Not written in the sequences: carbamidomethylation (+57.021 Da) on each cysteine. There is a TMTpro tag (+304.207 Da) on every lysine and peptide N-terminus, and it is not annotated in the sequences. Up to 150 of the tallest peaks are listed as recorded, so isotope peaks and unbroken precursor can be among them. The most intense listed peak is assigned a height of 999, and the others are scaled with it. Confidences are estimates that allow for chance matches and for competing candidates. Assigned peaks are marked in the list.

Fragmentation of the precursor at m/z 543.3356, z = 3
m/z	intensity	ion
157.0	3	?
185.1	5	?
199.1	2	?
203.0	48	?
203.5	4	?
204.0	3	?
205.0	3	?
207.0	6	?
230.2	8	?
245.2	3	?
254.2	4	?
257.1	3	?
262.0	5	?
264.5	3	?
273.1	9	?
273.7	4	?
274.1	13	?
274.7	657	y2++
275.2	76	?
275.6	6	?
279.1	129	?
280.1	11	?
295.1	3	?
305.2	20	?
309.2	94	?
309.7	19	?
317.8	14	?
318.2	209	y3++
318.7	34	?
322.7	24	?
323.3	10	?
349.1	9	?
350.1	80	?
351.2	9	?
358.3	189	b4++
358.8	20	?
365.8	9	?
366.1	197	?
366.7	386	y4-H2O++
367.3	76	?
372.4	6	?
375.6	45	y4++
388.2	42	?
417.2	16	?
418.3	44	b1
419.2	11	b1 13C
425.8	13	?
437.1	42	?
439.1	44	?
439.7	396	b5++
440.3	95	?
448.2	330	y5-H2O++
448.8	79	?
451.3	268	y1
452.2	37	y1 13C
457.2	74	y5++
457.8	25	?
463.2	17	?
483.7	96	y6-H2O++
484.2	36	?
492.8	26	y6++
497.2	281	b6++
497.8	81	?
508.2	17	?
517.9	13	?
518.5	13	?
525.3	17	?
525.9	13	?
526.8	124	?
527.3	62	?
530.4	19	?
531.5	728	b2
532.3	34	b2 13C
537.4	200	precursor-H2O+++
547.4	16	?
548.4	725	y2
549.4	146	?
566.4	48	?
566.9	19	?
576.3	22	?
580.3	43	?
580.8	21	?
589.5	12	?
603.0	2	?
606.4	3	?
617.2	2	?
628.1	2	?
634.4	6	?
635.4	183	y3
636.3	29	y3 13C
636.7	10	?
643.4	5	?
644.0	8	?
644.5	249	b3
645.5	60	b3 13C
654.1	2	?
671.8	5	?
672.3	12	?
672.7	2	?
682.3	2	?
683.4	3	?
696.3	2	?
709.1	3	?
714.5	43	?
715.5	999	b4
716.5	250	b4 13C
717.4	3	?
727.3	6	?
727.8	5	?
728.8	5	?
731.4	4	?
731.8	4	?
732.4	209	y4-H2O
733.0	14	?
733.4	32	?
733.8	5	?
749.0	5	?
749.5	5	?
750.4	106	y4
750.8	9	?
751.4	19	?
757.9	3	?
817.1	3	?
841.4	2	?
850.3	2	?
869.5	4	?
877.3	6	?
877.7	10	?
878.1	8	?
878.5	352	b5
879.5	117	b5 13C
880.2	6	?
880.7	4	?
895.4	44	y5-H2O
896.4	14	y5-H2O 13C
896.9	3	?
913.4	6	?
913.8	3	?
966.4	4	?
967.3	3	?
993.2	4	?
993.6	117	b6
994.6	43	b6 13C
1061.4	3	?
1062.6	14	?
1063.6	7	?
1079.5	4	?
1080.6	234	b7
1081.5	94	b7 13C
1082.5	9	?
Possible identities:
1) ILLAYDSPK (very strong, 99%)
Monoisotopic mass: 1626.9842 Da
Error: +0.5 ppm
Protein: Alpha-1,2-mannosidase (KY5_6162c, A0A291QH95)
Position in protein: 355-363
Protein's organism: Streptomyces formicae

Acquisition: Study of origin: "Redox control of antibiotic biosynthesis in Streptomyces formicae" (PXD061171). Material from Streptomyces formicae was analysed. Sample conditions: material: whole-cell biomass; medium: SFM agar; time: 5 days growth. The protease used was trypsin. Spectra were recorded on Orbitrap Eclipse using CID fragmentation. MS2 resolution: low (0.5 m/z tolerance).